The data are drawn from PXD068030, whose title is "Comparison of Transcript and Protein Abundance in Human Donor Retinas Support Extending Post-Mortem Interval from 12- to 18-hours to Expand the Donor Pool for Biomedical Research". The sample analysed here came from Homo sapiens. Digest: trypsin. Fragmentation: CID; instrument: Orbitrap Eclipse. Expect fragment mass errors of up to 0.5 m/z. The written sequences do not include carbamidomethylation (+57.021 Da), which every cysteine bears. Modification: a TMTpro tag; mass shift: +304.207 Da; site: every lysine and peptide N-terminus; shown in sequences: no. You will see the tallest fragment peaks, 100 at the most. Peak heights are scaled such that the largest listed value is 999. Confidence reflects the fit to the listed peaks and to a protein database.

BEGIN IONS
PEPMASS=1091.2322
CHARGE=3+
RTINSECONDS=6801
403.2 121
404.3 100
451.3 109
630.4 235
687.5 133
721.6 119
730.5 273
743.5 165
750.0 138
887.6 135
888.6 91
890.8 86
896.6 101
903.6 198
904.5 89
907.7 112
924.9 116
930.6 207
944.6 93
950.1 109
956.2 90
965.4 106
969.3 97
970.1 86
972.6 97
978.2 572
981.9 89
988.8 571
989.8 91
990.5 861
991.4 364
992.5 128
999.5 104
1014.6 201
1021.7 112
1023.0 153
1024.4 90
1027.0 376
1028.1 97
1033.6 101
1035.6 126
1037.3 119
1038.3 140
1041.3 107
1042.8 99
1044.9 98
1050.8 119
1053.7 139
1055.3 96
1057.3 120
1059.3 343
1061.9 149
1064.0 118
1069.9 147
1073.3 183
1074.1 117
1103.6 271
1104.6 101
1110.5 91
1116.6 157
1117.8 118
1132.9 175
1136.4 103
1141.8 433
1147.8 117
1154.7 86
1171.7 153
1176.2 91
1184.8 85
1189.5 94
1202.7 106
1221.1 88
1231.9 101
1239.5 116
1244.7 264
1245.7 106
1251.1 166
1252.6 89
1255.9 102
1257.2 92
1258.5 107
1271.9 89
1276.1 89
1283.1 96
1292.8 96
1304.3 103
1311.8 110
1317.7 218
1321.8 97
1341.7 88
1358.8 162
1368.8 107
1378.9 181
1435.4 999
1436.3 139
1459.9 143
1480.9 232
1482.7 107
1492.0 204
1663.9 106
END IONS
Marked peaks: 403.2 (y3 +LDR), 630.4 (y5 +NL), 743.5 (y6 +L), 903.6 (y7 +C), 990.5 (y8 +S), 1103.6 (y9 +I), 1202.7 (y10 +V), 1317.7 (y11 +D), 1014.6 (y17^2), 1171.7 (y19^2 +WQ), 687.5 (b4), 930.6 (b6 +NE), 1116.6 (b7 +W), 1244.7 (b8 +Q), 1358.8 (b9 +N), 1459.9 (b10 +T), 1663.9 (b12 +GF), 896.6 (b13^2 +Q), 978.2 (b14^2 +Y), 1035.6 (b15^2 +D), 1141.8 (b17^2 +VI), 1321.8 (b20^2 +SCL), 1378.9 (b21^2 +N), 1435.4 (b22^2 +L), 1492.0 (b23^2 +L), 1341.7 (b9-NH3), 887.6 (b13-H2O^2), 1027.0 (b15-H2O^2), 1176.2 (b18-H2O^2), 904.5 (y7 13C), 991.4 (y8 13C), 1104.6 (y9 13C), 1117.8 (b7 13C), 1245.7 (b8 13C)
Ranked matches:
#1 VLGINEWQNTGFQYDVISCLNLLDR [firm, 99%]
Elemental formula: C140[13C]7H228N36[15N]2O44S; Error: +2.4 ppm; Share of listed intensity explained: 49%; Bond coverage: 18 of 24; Protein: Protein-L-histidine N-pros-methyltransferase (METTL9, Q9H1A3); Precursor neutral mass: 3270.675 Da; Stretches of unproven order: V1-I4, N5-E6, G11-F12, D24-R25